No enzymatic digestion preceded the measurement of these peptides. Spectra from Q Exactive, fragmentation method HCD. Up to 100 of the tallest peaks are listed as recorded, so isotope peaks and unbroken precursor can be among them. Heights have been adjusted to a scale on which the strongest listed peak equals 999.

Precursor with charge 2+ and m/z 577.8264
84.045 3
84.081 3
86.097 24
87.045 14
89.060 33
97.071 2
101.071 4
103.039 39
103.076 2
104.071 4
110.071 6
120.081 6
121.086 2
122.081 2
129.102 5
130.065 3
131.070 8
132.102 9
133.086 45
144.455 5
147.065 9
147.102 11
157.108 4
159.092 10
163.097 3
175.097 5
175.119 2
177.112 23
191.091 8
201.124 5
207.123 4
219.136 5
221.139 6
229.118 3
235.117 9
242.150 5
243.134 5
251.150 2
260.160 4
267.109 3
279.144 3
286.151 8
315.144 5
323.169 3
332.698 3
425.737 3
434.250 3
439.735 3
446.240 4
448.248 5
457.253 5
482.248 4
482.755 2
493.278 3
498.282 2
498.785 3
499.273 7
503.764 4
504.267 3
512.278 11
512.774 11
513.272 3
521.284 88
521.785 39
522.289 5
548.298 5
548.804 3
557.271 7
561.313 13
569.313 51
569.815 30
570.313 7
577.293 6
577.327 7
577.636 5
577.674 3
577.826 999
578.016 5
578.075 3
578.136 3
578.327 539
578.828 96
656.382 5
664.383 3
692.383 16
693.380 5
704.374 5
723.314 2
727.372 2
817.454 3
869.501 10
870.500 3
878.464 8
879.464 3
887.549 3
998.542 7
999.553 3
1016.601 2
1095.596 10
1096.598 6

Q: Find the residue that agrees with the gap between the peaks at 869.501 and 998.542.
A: The match is glutamate (E): gap 129.041, residue mass 129.043.

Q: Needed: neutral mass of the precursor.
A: 1153.638 Da, found by subtracting 1.00728 from the m/z and multiplying the difference by 2.

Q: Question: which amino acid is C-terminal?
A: L/I, leucine or isoleucine.

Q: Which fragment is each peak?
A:
y(1) +L 132.10
y(2) +Q 260.16
y(3) +W 446.24
y(5) +PI 656.38
y(7) +GR 869.50
y(8) +E 998.54
b(2) +RE 286.15
b(4) +GR 499.27
b(7)^2 +PIW 448.25
b(8)^2 +Q 512.28
y(2)-18 242.15
y(2)-17 243.13
b(4)-17 482.25
b(6)-17 692.38
b(7)-17 878.46
b(7)-17^2 439.74
b(8)-17^2 503.76
prec-17^2 569.31
prec^2 577.83
imm(E-18) 84.05
imm(L/I) 86.10
imm(Q) 101.07
imm(W) 159.09
b(8)-17^2 13C 504.27
prec-17^2 13C 569.82
prec-17^2 13C2 570.31
y(7) 13C 870.50
b(7)-17 13C 879.46
y(8) 13C 999.55

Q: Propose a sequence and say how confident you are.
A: REGRPIWQL (secure)

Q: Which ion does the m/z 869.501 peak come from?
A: m/z 869.501 is labelled y(7), which refers to the last 7 residues (GRPIWQL), charge 1+.

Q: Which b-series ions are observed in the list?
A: b2, b4, b7 and b8.